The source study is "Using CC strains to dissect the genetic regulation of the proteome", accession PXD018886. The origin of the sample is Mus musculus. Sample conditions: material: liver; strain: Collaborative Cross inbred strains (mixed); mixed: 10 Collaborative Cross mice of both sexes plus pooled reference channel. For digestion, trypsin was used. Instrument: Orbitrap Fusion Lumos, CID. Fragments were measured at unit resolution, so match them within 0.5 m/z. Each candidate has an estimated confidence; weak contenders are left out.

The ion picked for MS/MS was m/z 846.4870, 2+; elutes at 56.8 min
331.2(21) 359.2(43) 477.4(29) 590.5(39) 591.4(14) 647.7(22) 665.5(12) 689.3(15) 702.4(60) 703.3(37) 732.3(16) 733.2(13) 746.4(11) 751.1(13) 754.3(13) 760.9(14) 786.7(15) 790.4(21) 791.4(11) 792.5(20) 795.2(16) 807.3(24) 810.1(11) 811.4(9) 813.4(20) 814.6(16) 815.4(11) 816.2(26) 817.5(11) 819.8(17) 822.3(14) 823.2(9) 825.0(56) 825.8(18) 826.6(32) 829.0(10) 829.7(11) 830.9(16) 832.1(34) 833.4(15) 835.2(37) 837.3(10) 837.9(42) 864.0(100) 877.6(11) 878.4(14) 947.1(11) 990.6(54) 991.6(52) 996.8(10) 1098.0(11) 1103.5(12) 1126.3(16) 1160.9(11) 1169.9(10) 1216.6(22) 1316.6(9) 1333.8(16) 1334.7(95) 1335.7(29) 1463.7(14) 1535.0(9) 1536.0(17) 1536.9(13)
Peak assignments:
ion	m/z
y2 +TK(tmt)	477.4
y3 +I	590.5
y5 +TV	790.4
y6 +S	877.6
y7 +L	990.6
y10 +PMD	1333.8
b1 +(tmt)-E	359.2
b4 +PMD	702.4
b5 +L	815.4
a1	331.2
y3 isotope	591.4
y5 isotope	791.4
Suggested sequence: (tmt)-EPMDLSTVITK(tmt) (confidence 99%)
Mods: a TMT 6/10/11-plex tag on the N-terminus and a TMT 6/10/11-plex tag on K11
Formula: C69[13C]8H132N14[15N]2O23S
Calculated mass: 1690.9581 Da
Share of listed intensity explained: 23%
Bond coverage: 6 of 10
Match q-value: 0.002
Species: Mus musculus
Precursor neutral mass: 1690.959 Da